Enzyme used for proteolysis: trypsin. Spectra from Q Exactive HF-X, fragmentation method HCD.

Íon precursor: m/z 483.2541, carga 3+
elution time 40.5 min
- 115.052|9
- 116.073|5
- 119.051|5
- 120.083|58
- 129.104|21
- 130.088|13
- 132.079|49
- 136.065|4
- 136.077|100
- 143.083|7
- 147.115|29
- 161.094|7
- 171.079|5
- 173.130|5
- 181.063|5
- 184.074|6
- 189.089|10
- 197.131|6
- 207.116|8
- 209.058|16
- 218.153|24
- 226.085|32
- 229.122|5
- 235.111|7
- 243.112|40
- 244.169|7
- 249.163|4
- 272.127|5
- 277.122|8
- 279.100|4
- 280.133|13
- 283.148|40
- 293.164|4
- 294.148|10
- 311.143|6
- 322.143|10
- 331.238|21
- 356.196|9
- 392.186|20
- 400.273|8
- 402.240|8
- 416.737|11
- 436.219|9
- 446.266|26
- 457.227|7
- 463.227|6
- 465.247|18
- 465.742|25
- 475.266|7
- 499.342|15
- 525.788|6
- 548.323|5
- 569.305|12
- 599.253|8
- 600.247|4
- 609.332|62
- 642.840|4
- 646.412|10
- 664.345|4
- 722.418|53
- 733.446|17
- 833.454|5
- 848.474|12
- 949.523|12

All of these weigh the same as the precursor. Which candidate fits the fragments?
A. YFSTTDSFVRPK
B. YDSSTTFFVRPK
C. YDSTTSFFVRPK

Result: A, YFSTTDSFVRPK.

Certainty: 99%
Annotated peaks: 136.077 imm. Y | 120.083 imm. F | 283.148 a2+ | 147.115 y1+ | 129.104 y1-H2O+ | 733.446 y6+ | 499.342 y4+ | 130.088 y1-NH3+ | 848.474 y7+ | 949.523 y8+ | 569.305 y10++ | 646.412 y5+ | 400.273 y3+ | 244.169 y2+ | 475.266 y8++ | 525.788 y9++ | 311.143 b2+ | 642.840 y11++
Likely interfering peptide: NQLYDLAK [z=2] - 218.153 y2+ | 243.112 b2+ | 331.238 y3+ | 356.196 b3+ | 446.266 y4+ | 609.332 y5+ | 722.418 y6+